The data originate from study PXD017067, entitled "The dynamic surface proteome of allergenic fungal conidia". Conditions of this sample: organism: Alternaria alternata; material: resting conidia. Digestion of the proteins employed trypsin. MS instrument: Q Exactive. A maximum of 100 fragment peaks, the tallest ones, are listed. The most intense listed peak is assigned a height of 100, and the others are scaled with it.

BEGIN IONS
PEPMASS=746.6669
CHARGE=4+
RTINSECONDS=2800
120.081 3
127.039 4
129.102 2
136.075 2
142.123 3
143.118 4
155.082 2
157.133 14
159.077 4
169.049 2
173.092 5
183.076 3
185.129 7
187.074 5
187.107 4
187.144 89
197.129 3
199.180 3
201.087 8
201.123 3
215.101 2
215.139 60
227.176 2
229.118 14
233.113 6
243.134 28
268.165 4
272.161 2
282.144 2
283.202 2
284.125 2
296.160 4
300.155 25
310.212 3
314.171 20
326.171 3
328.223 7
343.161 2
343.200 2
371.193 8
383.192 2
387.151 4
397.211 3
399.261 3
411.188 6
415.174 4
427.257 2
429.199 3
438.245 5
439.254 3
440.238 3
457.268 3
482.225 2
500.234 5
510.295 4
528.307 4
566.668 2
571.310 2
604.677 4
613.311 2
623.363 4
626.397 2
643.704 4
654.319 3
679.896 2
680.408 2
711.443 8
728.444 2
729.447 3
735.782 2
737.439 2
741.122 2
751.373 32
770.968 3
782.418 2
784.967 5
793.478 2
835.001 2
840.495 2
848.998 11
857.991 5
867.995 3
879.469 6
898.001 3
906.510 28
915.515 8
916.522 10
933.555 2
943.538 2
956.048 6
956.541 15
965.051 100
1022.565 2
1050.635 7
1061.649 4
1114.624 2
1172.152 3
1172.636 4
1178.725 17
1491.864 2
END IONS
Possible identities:
* TLLEAIDAIDPPSRPTDKPLRLPLQDV | 99%
Formula: C133H223N35O42 | Precursor mass error: -0.2 ppm | Explained intensity: 69% | Bond coverage: 15 of 26 | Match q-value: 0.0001 | Neutral mass: 2982.638 Da | Order not fixed by the main ion series: T1-L2, I6-D7, A8-I9, S13-R14, P15-D17, P19-L20, R21-L22, P23-Q25, D26-V27
Ions assigned: 233.113: y2 +DV, 571.310: y5 +PLQ, 840.495: y7 +RL, 1050.635: y9 +PL, 1178.725: y10 +K, 1491.864: y13 +PTD, 867.995: y15^2 +SR, 916.522: y16^2 +P, 965.051: y17^2 +P, 643.704: y17^3, 1022.565: y18^2 +D, 1114.624: y20^2 +AI, 215.139: b2 +TL, 328.223: b3 +L, 457.268: b4 +E, 528.307: b5 +A, 215.101: y2-H2O, 343.161: y3-H2O, 956.048: y17-H2O^2, 956.541: y17-NH3^2, 197.129: b2-H2O, 310.212: b3-H2O, 439.254: b4-H2O, 510.295: b5-H2O, 187.144: a2, 157.133: int AI-CO, 173.092: int EA-CO, 183.076: int EA-H2O, 185.129: int AI, 199.180: int LL-CO, 201.087: int EA, 201.123: int ID-CO, 227.176: int LL, 229.118: int ID, 243.134: int LE, 282.144: int PPS, 296.160: int LEA-H2O, 300.155: int AID, 314.171: int LEA, 326.171: int IDP, 371.193: int AIDA, 397.211: int AIDP, 427.257: int LLEA, 429.199: int EAID, 438.245: int PPSR, 654.319: int PSRPTD